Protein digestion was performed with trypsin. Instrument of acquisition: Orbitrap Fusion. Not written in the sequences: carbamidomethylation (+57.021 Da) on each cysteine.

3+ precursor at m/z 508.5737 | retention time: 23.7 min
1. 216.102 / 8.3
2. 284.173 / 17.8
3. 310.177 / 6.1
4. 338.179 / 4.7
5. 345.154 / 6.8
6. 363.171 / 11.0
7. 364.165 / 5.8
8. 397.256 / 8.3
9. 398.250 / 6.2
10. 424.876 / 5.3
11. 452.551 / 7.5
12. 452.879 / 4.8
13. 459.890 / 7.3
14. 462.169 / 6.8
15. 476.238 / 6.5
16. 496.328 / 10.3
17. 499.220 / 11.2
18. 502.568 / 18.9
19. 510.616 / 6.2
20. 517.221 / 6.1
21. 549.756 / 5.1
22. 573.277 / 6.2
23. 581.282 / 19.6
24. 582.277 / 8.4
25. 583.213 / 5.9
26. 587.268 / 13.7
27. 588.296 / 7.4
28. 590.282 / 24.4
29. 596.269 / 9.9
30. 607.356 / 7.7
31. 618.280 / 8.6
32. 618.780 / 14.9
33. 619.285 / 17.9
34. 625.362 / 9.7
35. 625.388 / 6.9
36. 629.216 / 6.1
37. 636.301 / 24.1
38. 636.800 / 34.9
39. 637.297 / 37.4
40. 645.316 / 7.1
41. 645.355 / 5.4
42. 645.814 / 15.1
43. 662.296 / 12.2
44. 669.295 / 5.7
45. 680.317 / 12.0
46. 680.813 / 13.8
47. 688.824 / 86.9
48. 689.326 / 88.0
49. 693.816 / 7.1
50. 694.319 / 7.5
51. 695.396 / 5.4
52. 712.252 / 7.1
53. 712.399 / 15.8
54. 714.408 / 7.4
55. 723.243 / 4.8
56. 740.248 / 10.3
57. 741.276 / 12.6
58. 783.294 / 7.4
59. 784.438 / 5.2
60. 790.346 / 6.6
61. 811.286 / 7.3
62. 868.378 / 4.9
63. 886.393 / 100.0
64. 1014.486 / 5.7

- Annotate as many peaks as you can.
  y2 = 310.177, b3-H2O = 345.154, b3 = 363.171, p-H2O³⁺ = 502.568, y9²⁺ = 581.282, y10-H2O²⁺ = 636.301, y10-NH3²⁺ = 636.800, y10-NH3²⁺ 13C = 637.297, y10²⁺ = 645.316, b11-H2O²⁺ = 680.317, b11-H2O²⁺ 13C = 680.813, y11²⁺ = 688.824, y11²⁺ 13C = 689.326, y7-H2O = 868.378, y7 = 886.393, y8 = 1014.486

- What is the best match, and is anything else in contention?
  1. FSQFKPSDYNYK: 99%